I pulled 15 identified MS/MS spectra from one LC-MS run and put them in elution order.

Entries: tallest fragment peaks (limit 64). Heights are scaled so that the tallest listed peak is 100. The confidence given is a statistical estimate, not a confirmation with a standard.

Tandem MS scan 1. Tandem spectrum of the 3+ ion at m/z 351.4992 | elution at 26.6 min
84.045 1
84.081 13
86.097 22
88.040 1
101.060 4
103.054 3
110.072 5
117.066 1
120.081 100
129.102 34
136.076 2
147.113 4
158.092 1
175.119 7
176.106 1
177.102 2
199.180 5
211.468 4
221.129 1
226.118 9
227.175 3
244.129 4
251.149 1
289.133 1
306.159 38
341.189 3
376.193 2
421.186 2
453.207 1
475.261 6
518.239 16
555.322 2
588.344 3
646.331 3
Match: FGSDKPDMR [high]
Ions assigned: 175.119 is y1; 306.159 is y2; 421.186 is y3; 518.239 is y4; 646.331 is y5; 453.207 is y8(2+); 158.092 is y1-NH3; 289.133 is y2-NH3; 177.102 is a2; 244.129 is int DK; 84.081 is immonium K-NH3; 88.040 is immonium D; 120.081 is immonium F

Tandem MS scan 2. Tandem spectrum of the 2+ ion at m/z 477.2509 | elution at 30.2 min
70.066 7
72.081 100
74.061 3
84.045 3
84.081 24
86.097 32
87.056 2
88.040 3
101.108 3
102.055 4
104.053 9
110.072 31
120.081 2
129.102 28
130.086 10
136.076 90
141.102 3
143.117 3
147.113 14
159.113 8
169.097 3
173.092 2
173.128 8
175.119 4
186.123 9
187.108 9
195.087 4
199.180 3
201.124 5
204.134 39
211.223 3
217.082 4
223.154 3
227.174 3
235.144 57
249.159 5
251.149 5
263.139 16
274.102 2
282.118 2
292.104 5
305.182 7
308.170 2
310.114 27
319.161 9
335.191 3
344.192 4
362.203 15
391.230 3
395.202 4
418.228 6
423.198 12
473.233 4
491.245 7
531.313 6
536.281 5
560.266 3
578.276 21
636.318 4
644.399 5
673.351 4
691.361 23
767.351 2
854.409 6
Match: VYLSEGTGK [high]
Ions assigned: 147.113 is y1; 204.134 is y2; 305.182 is y3; 362.203 is y4; 491.245 is y5; 578.276 is y6; 691.361 is y7; 263.139 is b2; 129.102 is y1-H2O; 130.086 is y1-NH3; 186.123 is y2-H2O; 187.108 is y2-NH3; 344.192 is y4-H2O; 173.092 is y4-NH3(2+); 473.233 is y5-H2O; 560.266 is y6-H2O; 673.351 is y7-H2O; 235.144 is a2; 173.128 is int LS-CO; 201.124 is int LS; 217.082 is int SE; 274.102 is int SEG; 72.081 is immonium V; 74.061 is immonium T; 84.045 is immonium E-H2O; 84.081 is immonium K-NH3; 86.097 is immonium L/I; 101.108 is immonium K; 102.055 is immonium E; 136.076 is immonium Y

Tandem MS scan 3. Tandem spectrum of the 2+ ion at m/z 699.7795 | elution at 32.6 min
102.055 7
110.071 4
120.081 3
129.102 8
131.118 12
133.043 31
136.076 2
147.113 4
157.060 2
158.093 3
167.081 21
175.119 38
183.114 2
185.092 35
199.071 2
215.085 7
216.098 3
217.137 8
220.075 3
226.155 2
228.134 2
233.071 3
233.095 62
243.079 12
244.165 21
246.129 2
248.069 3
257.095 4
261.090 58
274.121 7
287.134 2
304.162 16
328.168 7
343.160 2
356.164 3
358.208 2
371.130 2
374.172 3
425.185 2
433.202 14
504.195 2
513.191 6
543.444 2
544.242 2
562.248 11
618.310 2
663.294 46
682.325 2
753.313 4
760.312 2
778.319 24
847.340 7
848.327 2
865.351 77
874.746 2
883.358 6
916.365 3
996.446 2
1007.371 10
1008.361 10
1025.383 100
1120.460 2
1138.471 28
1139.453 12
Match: EMIC[Carbamidomethyl]SDTEEER [high]
Ions assigned: 175.119 is y1; 304.162 is y2; 433.202 is y3; 562.248 is y4; 663.294 is y5; 778.319 is y6; 865.351 is y7; 1025.383 is y8; 513.191 is y8(2+); 1138.471 is y9; 261.090 is b2; 374.172 is b3; 158.093 is y1-NH3; 287.134 is y2-NH3; 544.242 is y4-H2O; 760.312 is y6-H2O; 847.340 is y7-H2O; 848.327 is y7-NH3; 1007.371 is y8-H2O; 1008.361 is y8-NH3; 504.195 is y8-H2O(2+); 1120.460 is y9-H2O; 243.079 is b2-H2O; 356.164 is b3-H2O; 102.055 is a1; 233.095 is a2; 220.075 is int C[Carbamidomethyl]S-CO; 246.129 is int IC[Carbamidomethyl]-CO; 248.069 is int C[Carbamidomethyl]S; 274.121 is int IC[Carbamidomethyl]; 133.043 is immonium C(cam)

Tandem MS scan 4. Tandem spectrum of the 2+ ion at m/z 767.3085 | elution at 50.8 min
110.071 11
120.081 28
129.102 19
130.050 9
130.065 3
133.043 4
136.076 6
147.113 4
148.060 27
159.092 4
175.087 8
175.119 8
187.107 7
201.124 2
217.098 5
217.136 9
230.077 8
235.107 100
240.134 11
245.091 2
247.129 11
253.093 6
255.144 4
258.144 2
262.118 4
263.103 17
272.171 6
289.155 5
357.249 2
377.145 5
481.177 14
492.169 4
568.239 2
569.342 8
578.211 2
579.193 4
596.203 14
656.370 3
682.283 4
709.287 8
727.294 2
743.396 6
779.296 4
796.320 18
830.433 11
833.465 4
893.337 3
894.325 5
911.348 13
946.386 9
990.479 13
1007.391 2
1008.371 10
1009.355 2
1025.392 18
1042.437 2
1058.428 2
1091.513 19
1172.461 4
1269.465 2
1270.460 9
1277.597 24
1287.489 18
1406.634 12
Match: DFNDSLDHNNDVE [high]
Ions assigned: 148.060 is y1; 247.129 is y2; 727.294 is y6; 1042.437 is y9; 263.103 is b2; 377.145 is b3; 492.169 is b4; 1058.428 is b9; 1172.461 is b10; 1287.489 is b11; 130.050 is y1-H2O; 709.287 is y6-H2O; 245.091 is b2-H2O; 1269.465 is b11-H2O; 1270.460 is b11-NH3; 235.107 is a2; 201.124 is int SL; 230.077 is int ND; 253.093 is int DH; 262.118 is int FN; 481.177 is int DHNN; 110.071 is immonium H; 120.081 is immonium F

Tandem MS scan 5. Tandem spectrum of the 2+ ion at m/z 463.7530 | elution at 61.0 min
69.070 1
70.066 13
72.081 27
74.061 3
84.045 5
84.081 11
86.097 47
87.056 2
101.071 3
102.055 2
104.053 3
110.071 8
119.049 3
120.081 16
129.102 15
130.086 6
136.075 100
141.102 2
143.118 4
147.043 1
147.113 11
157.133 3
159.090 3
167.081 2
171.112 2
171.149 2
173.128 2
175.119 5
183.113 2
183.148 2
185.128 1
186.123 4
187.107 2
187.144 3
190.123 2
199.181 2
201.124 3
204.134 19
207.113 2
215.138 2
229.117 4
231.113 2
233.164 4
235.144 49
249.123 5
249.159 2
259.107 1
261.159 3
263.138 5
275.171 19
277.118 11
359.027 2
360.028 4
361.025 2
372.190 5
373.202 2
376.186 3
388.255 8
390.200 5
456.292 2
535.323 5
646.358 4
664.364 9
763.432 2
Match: YVEFLAGK [high]
Ions assigned: 147.113 is y1; 204.134 is y2; 275.171 is y3; 388.255 is y4; 535.323 is y5; 664.364 is y6; 763.432 is y7; 263.138 is b2; 129.102 is y1-H2O; 130.086 is y1-NH3; 186.123 is y2-H2O; 187.107 is y2-NH3; 646.358 is y6-H2O; 235.144 is a2; 157.133 is int LA-CO; 185.128 is int LA; 201.124 is int VE-CO; 229.117 is int VE; 233.164 is int FL-CO; 249.123 is int EF-CO; 259.107 is int EF-H2O; 261.159 is int FL; 277.118 is int EF; 372.190 is int EFL-H2O; 376.186 is int VEF; 390.200 is int EFL; 72.081 is immonium V; 84.045 is immonium E-H2O; 84.081 is immonium K-NH3; 86.097 is immonium L/I; 102.055 is immonium E; 120.081 is immonium F; 136.075 is immonium Y

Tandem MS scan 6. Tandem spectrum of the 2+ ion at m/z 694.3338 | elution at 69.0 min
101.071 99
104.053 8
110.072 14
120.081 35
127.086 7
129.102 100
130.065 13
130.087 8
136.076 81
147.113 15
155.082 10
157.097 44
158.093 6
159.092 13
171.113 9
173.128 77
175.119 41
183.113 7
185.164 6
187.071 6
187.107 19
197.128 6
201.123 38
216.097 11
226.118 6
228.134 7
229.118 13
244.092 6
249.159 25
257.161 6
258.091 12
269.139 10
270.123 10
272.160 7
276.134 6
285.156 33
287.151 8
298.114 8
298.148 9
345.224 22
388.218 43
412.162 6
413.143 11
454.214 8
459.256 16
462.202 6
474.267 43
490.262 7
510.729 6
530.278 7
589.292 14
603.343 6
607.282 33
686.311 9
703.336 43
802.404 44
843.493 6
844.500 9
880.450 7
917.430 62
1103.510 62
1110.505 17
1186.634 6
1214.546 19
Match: GVQWDVNDEGLR [high]
Ions assigned: 175.119 is y1; 345.224 is y3; 474.267 is y4; 589.292 is y5; 703.336 is y6; 802.404 is y7; 917.430 is y8; 1103.510 is y9; 157.097 is b2; 285.156 is b3; 158.093 is y1-NH3; 686.311 is y6-NH3; 1214.546 is y10-NH3; 607.282 is y10-H2O(2+); 129.102 is a2; 257.161 is a3; 171.113 is int GL; 187.071 is int EG; 228.134 is int VQ; 101.071 is immonium Q; 159.092 is immonium W

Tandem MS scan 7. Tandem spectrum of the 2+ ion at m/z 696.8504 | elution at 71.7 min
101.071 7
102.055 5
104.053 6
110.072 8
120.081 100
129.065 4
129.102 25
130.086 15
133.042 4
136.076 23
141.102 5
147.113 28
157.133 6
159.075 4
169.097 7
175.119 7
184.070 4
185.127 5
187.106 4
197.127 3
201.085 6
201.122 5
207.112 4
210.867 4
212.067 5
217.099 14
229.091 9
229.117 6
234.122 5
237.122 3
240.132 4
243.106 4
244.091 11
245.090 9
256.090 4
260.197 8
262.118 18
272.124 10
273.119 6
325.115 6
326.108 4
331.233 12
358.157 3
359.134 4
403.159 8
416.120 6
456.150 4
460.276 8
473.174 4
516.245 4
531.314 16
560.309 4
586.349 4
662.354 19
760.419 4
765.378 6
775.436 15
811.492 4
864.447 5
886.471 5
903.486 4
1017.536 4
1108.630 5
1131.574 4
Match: FNNNQLMAEAIK [high]
Ions assigned: 147.113 is y1; 260.197 is y2; 331.233 is y3; 460.276 is y4; 531.314 is y5; 662.354 is y6; 775.436 is y7; 903.486 is y8; 1017.536 is y9; 1131.574 is y10; 262.118 is b2; 129.102 is y1-H2O; 130.086 is y1-NH3; 886.471 is y8-NH3; 245.090 is b2-NH3; 359.134 is b3-NH3; 473.174 is b4-NH3; 234.122 is a2; 157.133 is int AI-CO; 185.127 is int AI; 201.085 is int AE; 229.091 is int NN; 243.106 is int NQ; 272.124 is int AEA; 101.071 is immonium Q; 102.055 is immonium E; 104.053 is immonium M; 120.081 is immonium F

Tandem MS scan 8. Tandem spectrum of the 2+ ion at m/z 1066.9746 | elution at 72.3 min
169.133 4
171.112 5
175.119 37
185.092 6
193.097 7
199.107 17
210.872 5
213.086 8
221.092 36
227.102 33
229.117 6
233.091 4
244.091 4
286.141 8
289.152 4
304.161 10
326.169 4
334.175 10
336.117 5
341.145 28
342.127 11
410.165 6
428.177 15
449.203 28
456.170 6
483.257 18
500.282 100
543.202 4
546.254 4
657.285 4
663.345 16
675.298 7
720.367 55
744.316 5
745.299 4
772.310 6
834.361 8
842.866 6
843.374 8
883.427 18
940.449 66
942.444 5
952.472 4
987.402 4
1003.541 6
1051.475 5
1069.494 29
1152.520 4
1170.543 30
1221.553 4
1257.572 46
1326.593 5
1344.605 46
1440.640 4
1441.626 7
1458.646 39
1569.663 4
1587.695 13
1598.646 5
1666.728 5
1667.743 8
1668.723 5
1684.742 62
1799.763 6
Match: YGLDPENSSTEGYGYPVER [high]
Ions assigned: 175.119 is y1; 304.161 is y2; 500.282 is y4; 663.345 is y5; 720.367 is y6; 883.427 is y7; 940.449 is y8; 1069.494 is y9; 1170.543 is y10; 1257.572 is y11; 1344.605 is y12; 1458.646 is y13; 1587.695 is y14; 1684.742 is y15; 1799.763 is y16; 221.092 is b2; 334.175 is b3; 449.203 is b4; 546.254 is b5; 675.298 is b6; 483.257 is y4-NH3; 1051.475 is y9-H2O; 1326.593 is y12-H2O; 1440.640 is y13-H2O; 1441.626 is y13-NH3; 1666.728 is y15-H2O; 834.361 is y15-NH3(2+); 657.285 is b6-H2O; 772.310 is b7-NH3; 193.097 is a2; 171.112 is int GL; 185.092 is int DP-CO; 199.107 is int PE-CO; 213.086 is int DP; 227.102 is int PE; 229.117 is int LD; 244.091 is int EN; 286.141 is int GLD; 326.169 is int LDP; 341.145 is int PEN; 342.127 is int DPE; 428.177 is int PENS; 456.170 is int DPEN; 1667.743 is y15-H2O M+1

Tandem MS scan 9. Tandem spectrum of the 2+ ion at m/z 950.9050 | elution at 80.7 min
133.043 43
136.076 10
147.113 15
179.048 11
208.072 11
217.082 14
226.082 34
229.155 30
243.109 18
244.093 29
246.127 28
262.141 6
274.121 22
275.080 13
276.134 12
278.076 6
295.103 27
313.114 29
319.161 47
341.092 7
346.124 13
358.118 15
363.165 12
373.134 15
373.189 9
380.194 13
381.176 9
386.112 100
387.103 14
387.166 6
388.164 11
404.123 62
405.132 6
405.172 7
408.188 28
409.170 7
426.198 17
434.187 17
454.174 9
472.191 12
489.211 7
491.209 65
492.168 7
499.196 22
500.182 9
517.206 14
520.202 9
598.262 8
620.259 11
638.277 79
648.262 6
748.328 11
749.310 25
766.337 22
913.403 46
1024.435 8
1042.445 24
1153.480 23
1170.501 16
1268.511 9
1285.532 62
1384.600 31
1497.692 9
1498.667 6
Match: ENC[Carbamidomethyl]LVDQEFQFGDGDK [high]
Ions assigned: 147.113 is y1; 262.141 is y2; 319.161 is y3; 434.187 is y4; 491.209 is y5; 638.277 is y6; 766.337 is y7; 913.403 is y8; 1042.445 is y9; 1170.501 is y10; 1285.532 is y11; 1384.600 is y12; 1497.692 is y13; 244.093 is b2; 404.123 is b3; 517.206 is b4; 748.328 is y7-H2O; 749.310 is y7-NH3; 1024.435 is y9-H2O; 1153.480 is y10-NH3; 1268.511 is y11-NH3; 226.082 is b2-H2O; 386.112 is b3-H2O; 499.196 is b4-H2O; 500.182 is b4-NH3; 598.262 is b5-H2O; 489.211 is a4; 246.127 is int C[Carbamidomethyl]L-CO; 274.121 is int C[Carbamidomethyl]L; 275.080 is int NC[Carbamidomethyl]; 276.134 is int FQ; 373.134 is int DQE; 373.189 is int C[Carbamidomethyl]LV; 388.164 is int NC[Carbamidomethyl]L; 520.202 is int DQEF; 133.043 is immonium C(cam)

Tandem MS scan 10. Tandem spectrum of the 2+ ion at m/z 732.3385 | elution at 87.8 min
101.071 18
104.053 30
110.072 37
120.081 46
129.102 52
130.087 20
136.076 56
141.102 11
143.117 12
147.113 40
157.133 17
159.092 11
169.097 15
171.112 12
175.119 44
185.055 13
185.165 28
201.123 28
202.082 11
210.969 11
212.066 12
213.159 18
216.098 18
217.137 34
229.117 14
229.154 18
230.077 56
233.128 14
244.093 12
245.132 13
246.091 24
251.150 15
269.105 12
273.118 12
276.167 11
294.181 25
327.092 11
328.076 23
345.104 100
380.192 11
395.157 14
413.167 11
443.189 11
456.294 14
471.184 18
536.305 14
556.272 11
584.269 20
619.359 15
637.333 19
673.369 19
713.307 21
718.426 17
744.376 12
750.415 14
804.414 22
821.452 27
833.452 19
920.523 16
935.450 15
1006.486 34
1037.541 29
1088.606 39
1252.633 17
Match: DNDIAMMHLEFK [high]
Ions assigned: 147.113 is y1; 294.181 is y2; 536.305 is y4; 673.369 is y5; 804.414 is y6; 935.450 is y7; 1006.486 is y8; 230.077 is b2; 345.104 is b3; 129.102 is y1-H2O; 130.087 is y1-NH3; 212.066 is b2-H2O; 327.092 is b3-H2O; 328.076 is b3-NH3; 202.082 is a2; 380.192 is int HLE; 471.184 is int AMMH; 104.053 is immonium M; 110.072 is immonium H; 120.081 is immonium F

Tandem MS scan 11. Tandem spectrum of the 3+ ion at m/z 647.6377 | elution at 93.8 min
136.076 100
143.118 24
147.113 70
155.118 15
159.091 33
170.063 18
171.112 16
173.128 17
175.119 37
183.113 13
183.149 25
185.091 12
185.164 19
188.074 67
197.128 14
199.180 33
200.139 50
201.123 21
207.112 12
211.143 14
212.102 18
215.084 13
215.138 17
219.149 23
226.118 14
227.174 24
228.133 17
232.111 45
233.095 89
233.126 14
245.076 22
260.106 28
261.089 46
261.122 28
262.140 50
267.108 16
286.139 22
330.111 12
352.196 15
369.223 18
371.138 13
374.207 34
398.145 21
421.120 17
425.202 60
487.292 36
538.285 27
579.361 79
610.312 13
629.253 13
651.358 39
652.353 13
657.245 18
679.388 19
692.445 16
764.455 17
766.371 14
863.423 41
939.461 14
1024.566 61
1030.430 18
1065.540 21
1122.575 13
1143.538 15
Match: MEC[Carbamidomethyl]VMEHPYILIYDK [high]
Ions assigned: 147.113 is y1; 262.140 is y2; 425.202 is y3; 538.285 is y4; 764.455 is y6; 1024.566 is y8; 261.089 is b2; 421.120 is b3; 233.095 is a2; 374.207 is int PYI; 487.292 is int PYIL; 136.076 is immonium Y

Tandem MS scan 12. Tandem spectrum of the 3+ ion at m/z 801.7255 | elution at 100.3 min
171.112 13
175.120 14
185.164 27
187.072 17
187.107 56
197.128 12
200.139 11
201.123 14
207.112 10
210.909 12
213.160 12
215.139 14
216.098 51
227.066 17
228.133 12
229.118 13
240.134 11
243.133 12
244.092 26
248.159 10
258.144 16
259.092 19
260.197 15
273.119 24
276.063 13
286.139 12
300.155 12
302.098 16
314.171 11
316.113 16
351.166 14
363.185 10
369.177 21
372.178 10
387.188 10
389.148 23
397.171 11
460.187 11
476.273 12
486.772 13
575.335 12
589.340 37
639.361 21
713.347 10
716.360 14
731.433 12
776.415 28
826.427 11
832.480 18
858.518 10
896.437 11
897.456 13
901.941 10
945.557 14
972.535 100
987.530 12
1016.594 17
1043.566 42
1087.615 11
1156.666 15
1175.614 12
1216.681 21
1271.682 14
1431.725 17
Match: SVEDGIEELC[Carbamidomethyl]DLAPVHNAGHLK [fairly high]
Ions assigned: 260.197 is y2; 639.361 is y6; 776.415 is y7; 972.535 is y9; 486.772 is y9(2+); 1043.566 is y10; 1156.666 is y11; 1271.682 is y12; 1431.725 is y13; 716.360 is y13(2+); 901.941 is y16(2+); 187.107 is b2; 286.139 is int DGI; 300.155 is int GIE; 302.098 is int EDG; 372.178 is int IEE; 389.148 is int LC[Carbamidomethyl]D; 460.187 is int C[Carbamidomethyl]DLA

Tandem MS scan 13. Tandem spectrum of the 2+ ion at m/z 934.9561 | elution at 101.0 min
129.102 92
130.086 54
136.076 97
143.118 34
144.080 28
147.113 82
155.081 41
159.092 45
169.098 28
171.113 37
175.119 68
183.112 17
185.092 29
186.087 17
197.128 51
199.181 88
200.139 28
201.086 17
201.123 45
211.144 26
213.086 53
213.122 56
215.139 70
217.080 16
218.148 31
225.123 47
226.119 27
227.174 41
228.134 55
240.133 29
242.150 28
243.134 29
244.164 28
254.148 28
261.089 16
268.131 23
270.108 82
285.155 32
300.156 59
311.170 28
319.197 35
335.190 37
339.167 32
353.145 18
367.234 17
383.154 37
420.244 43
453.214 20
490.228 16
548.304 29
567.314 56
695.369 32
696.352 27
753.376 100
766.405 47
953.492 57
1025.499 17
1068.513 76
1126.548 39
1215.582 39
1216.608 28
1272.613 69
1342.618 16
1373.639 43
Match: ELGLNSETC[Carbamidomethyl]VAFNVTSK [high]
Ions assigned: 147.113 is y1; 335.190 is y3; 548.304 is y5; 695.369 is y6; 766.405 is y7; 1025.499 is y9; 1126.548 is y10; 1342.618 is y12; 243.134 is b2; 300.156 is b3; 129.102 is y1-H2O; 130.086 is y1-NH3; 225.123 is b2-H2O; 215.139 is a2; 285.155 is int GLN

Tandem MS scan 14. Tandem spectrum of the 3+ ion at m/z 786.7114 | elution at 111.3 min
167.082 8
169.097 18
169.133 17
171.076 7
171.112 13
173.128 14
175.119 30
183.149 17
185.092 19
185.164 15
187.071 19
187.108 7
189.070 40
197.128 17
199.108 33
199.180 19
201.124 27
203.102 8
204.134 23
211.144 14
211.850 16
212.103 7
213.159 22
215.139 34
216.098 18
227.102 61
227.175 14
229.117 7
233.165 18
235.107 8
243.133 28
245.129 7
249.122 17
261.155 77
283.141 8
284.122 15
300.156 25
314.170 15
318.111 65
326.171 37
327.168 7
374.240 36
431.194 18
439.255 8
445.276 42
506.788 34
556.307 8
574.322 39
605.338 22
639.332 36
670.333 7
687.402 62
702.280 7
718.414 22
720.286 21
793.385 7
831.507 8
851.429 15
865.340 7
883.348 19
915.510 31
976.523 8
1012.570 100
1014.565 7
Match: MGELSSDYFTTNPEVLEAIGGK [high]
Ions assigned: 204.134 is y2; 261.155 is y3; 374.240 is y4; 445.276 is y5; 574.322 is y6; 687.402 is y7; 915.510 is y9; 1012.570 is y10; 506.788 is y10(2+); 189.070 is b2; 318.111 is b3; 431.194 is b4; 720.286 is b7; 883.348 is b8; 187.108 is y2-NH3; 556.307 is y6-H2O; 702.280 is b7-H2O; 865.340 is b8-H2O; 171.112 is int IG; 173.128 is int LS-CO; 185.092 is int TT-H2O; 185.164 is int VL-CO; 187.071 is int GE; 199.108 is int PE-CO; 201.124 is int LS; 203.102 is int TT; 212.103 is int NP; 213.159 is int VL; 215.139 is int EL-CO; 216.098 is int TN; 227.102 is int PE; 229.117 is int EV; 243.133 is int EL; 249.122 is int FT; 300.156 is int GEL; 314.170 is int LEA; 326.171 is int PEV; 439.255 is int PEVL; 639.332 is int PEVLEA

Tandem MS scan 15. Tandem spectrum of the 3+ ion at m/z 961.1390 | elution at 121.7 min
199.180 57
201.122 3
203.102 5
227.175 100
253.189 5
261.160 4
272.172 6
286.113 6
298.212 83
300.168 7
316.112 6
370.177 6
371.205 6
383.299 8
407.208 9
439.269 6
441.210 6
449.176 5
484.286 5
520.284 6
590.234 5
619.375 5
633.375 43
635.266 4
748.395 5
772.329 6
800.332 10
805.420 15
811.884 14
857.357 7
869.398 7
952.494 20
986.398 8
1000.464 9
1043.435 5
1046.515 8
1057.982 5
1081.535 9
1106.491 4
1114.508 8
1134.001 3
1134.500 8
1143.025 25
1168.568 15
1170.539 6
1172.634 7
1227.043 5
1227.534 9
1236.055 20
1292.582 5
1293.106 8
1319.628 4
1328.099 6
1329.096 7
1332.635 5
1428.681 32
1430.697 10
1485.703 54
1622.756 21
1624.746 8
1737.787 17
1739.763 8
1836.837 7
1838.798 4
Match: LLALWGNNYVDHGPYSEFGDLLTMR [high]
Ions assigned: 407.208 is y3; 520.284 is y4; 633.375 is y5; 748.395 is y6; 805.420 is y7; 952.494 is y8; 1081.535 is y9; 1168.568 is y10; 1428.681 is y12; 1485.703 is y13; 1622.756 is y14; 811.884 is y14(2+); 1737.787 is y15; 869.398 is y15(2+); 1836.837 is y16; 1000.464 is y17(2+); 1114.508 is y19(2+); 1143.025 is y20(2+); 1236.055 is y21(2+); 1292.582 is y22(2+); 227.175 is b2; 298.212 is b3; 1134.001 is y20-H2O(2+); 1134.500 is y20-NH3(2+); 1227.043 is y21-H2O(2+); 1227.534 is y21-NH3(2+); 199.180 is a2; 286.113 is int GNN; 300.168 is int LW; 371.205 is int ALW; 449.176 is int GNNY

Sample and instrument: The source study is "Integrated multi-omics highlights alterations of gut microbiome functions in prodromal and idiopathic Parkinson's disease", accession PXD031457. Fecal proteins reduced (DTT), alkylated (iodoacetamide), SP3 bead clean-up, trypsin digestion, two peptide elution fractions; nanoLC on Acclaim PepMap C18 coupled via TriVersa NanoMate to Q Exactive HF, full MS 350-1550 m/z at 120,000 resolution, label-free. The peptides result from digestion with trypsin. The data come from Q Exactive HF.